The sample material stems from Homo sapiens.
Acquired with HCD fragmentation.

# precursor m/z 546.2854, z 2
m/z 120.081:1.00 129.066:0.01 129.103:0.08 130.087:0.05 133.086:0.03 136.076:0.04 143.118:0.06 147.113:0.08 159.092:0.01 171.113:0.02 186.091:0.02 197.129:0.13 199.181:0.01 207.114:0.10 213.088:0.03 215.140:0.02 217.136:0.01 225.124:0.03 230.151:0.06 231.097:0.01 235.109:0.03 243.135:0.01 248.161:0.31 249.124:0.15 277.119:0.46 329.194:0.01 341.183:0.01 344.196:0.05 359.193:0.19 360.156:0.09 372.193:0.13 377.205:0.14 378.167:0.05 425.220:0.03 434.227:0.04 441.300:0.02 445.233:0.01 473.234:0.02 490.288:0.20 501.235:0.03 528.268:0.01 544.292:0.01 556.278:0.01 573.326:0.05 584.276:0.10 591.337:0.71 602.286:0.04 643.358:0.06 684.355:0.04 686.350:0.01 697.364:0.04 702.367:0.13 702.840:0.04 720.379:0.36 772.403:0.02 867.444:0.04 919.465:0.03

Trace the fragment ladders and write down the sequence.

The precursor ion (m/z 546.2854, charge 2+) has a neutral mass of 1090.556 Da.

y series | from C-terminus | start H2O + H+ (19.018):
y1 147.113: +128.095 = K
y2 248.161: +101.048 = T
y3 377.205: +129.044 = E
y4 490.288: +113.083 = L/I
y5 591.337: +101.049 = T
y6 720.379: +129.042 = E
y7 867.444: +147.065 = F
Gap from the last y ion to MH+: 224.12 = an unread stretch

Beginning at a proton (1.007), read the b ions from the N-terminus:
b ion 225.124: +224.117 = an unread stretch
b ion 372.193: +147.069 = F
b ion 501.235: +129.042 = E
b ion 602.286: +101.051 = T

Reading, N- to C-terminus: <224.117>FETLETK (unresolved stretches are given as masses). Read L as L or I.

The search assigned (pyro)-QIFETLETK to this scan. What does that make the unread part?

The gap of 224.117 is (pyro)-QI, calculated 224.116.
The peptide's calculated mass is 1090.555 Da.

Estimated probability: 0.99
Labelled peaks:
120.081,immonium F
129.103,y1-H2O
130.087,y1-NH3
147.113,y1
197.129,a2
207.114,b2-H2O
213.088,int ET-H2O
215.140,int TL
225.124,b2
230.151,y2-H2O
231.097,int ET
243.135,int LE
248.161,y2
249.124,int FE-CO
277.119,int FE
344.196,a3
359.193,y3-H2O
360.156,int FET-H2O
372.193,b3
377.205,y3
378.167,int FET
425.220,y7-H2O²⁺
434.227,y7²⁺
445.233,int TLET
490.288,y4
501.235,b4
573.326,y5-H2O
584.276,b5-H2O
591.337,y5
602.286,b5
697.364,b6-H2O
702.367,y6-H2O
720.379,y6
867.444,y7